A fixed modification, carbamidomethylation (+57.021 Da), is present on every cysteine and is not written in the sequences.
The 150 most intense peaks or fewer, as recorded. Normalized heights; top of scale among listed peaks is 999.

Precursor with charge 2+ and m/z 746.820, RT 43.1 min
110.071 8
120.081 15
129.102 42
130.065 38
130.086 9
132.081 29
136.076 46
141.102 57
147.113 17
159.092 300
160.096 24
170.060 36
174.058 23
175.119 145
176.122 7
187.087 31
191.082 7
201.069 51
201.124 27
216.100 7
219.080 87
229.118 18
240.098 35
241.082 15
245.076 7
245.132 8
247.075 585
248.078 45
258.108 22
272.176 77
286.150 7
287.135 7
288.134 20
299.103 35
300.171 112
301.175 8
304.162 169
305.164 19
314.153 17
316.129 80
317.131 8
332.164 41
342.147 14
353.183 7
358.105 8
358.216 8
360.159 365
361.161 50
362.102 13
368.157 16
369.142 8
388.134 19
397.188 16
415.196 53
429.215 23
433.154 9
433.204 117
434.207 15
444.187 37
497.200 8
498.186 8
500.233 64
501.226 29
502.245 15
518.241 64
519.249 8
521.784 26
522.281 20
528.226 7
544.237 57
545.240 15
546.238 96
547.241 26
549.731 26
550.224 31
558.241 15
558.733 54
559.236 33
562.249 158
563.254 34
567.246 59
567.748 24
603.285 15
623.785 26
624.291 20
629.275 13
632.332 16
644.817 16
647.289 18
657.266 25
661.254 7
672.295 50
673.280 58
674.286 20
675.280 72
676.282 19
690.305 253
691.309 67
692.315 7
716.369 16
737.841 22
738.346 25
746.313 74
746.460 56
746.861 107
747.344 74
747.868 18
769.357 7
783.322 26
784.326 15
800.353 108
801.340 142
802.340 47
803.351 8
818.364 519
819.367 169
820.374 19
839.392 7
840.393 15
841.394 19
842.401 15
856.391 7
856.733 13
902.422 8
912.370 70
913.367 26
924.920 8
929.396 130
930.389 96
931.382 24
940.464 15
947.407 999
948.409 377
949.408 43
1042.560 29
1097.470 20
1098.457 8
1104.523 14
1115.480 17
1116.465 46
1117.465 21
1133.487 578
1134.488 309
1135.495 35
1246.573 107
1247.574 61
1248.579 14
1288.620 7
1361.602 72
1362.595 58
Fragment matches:
175.119 → y1 +R
304.162 → y2 +E
433.204 → y3 +E
562.249 → y4 +E
690.305 → y5 +Q
818.364 → y6 +Q
947.407 → y7 +E
1133.487 → y8 +W
567.246 → y8(2+)
1246.573 → y9 +L
623.785 → y9(2+)
1361.602 → y10 +D
247.075 → b2 +MD
360.159 → b3 +L
546.238 → b4 +W
675.280 → b5 +E
286.150 → y2-18
287.135 → y2-17
415.196 → y3-18
544.237 → y4-18
672.295 → y5-18
673.280 → y5-17
800.353 → y6-18
801.340 → y6-17
929.396 → y7-18
1115.480 → y8-18
1116.465 → y8-17
558.241 → y8-18(2+)
558.733 → y8-17(2+)
342.147 → b3-18
528.226 → b4-18
657.266 → b5-18
219.080 → a2
332.164 → a3
518.241 → a4
647.289 → a5
201.124 → int(DL-28)
229.118 → int(DL)
240.098 → int(EQ-18)
258.108 → int(EQ)
272.176 → int(LW-28)
288.134 → int(WE-28)
300.171 → int(LW)
316.129 → int(WE)
388.134 → int(EEE)
429.215 → int(LWE)
444.187 → int(WEQ)
159.092 → immonium W
160.096 → immonium W M+1
176.122 → y1 M+1
248.078 → b2 M+1
301.175 → int(LW) M+1
305.164 → y2 M+1
317.131 → int(WE) M+1
361.161 → b3 M+1
434.207 → y3 M+1
519.249 → a4 M+1
545.240 → y4-18 M+1
547.241 → b4 M+1
559.236 → y8-17(2+) M+1
563.254 → y4 M+1
567.748 → y8(2+) M+1
624.291 → y9(2+) M+1
674.286 → y5-17 M+1
676.282 → b5 M+1
691.309 → y5 M+1
692.315 → y5 M+2
802.340 → y6-17 M+1
803.351 → y6-17 M+2
819.367 → y6 M+1
820.374 → y6 M+2
948.409 → y7 M+1
949.408 → y7 M+2
1117.465 → y8-17 M+1
1134.488 → y8 M+1
1135.495 → y8 M+2
1247.574 → y9 M+1
1248.579 → y9 M+2
1362.595 → y10 M+1
Interpretation: MDLWEQQEEER
ID confidence: near certain, 99%
Mods: none | Molecular formula: C62H93N17O24S | From protein: Eukaryotic translation initiation factor 3 subunit A (EIF3A, Q14152) | Organism: Homo sapiens | Neutral mass: 1491.625 Da | Residues whose order the peaks leave open: none

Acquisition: The material is from Homo sapiens. Fragmentation by HCD.